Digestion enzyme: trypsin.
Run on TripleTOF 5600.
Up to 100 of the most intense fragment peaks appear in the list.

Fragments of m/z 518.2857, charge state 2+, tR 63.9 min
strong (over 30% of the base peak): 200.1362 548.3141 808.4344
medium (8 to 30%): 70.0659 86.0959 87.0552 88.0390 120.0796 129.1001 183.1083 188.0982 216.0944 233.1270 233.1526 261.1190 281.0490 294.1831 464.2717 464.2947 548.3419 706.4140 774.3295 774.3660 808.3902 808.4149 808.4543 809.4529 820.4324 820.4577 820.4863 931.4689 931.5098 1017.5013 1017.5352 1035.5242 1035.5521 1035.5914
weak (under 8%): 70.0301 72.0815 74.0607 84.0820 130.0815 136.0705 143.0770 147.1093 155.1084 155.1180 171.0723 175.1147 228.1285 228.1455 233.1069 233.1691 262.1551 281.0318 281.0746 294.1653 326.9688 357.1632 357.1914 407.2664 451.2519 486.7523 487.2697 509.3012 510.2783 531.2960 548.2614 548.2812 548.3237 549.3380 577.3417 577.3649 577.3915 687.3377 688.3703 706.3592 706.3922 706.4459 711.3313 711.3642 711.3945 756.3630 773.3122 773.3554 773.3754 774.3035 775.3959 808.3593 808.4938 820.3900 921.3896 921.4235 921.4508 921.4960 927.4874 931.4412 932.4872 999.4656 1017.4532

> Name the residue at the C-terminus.
Lysine, symbol K.

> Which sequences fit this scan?
NTNELGLFK
Confidence: 99%

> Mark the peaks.
y1 = 147.1093; y2 = 294.1831; y3 = 407.2664; y4 = 464.2947; y5 = 577.3649; y6 = 706.4140; y7 = 820.4577; y8 = 921.4960; b2 = 216.0944; y1-H2O = 129.1001; y1-NH3 = 130.0815; a1 = 87.0552; a2 = 188.0982; prec = 1035.5521; immonium T = 74.0607; immonium K-NH3 = 84.0820; immonium L/I = 86.0959; immonium F = 120.0796

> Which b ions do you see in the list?
b2.

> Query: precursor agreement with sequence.
The calculated m/z comes out at 518.2771, for an error of +16.6 ppm.

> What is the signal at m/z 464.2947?
m/z 464.2947 is labelled y4, which refers to the last 4 residues (GLFK), charge 1+.

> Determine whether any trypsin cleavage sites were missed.
There are none.